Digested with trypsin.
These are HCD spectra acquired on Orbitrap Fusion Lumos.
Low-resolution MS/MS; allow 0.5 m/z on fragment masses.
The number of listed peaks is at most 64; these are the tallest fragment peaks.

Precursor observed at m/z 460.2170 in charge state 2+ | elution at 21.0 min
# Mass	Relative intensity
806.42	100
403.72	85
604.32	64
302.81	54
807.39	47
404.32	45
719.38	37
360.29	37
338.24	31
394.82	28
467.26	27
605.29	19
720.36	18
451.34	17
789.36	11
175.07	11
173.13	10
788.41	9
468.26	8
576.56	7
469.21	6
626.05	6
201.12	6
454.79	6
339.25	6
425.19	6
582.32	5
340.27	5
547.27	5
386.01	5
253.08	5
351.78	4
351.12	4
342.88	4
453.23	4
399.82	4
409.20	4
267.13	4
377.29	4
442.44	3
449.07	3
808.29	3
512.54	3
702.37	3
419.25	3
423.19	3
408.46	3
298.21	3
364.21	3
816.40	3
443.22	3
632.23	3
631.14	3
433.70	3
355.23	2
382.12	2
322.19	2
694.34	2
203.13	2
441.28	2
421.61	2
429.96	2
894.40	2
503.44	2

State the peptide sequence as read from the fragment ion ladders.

Precursor m/z = 460.2170, charge = 2+, neutral mass = 918.419 Da.

Reading from the C-terminal end, the y series starts at water plus a proton (19.018):
y1 175.07: +156.05 = R
y2 338.24: +163.17 = Y
y3 467.26: +129.02 = E
y4 604.32: +137.06 = H
y5 719.38: +115.06 = D
y6 806.42: +87.04 = S
Delta (MH+ - last y): 113.01 = L/I

Start at 1.007 (a proton) and follow the b series from the N-terminus:
b2 201.12: +200.11 = a gap consistent with A + E, or C + P, or L/I + S, or T + V
b4 453.23: +252.11 = a gap consistent with D + H
b5 582.32: +129.09 = E
(MH+ - H2O) less the final b ion: 319.10 = a gap consistent with R + Y

The peptide in the match is ISDHEYR, at 918.420 Da by calculation. Telling L from I takes more than these masses.

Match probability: 99%
Assignments:
806.42,y6
403.72,y6++
604.32,y4
302.81,y4++
807.39,y6 isotope
719.38,y5
360.29,y5++
338.24,y2
394.82,y6-H2O++
467.26,y3
605.29,y4 isotope
720.36,y5 isotope
451.34,p-H2O++
789.36,y6-NH3
175.07,y1
173.13,a2
788.41,y6-H2O
468.26,y3 isotope
201.12,b2
582.32,b5
453.23,b4
702.37,y5-NH3
298.21,b3-H2O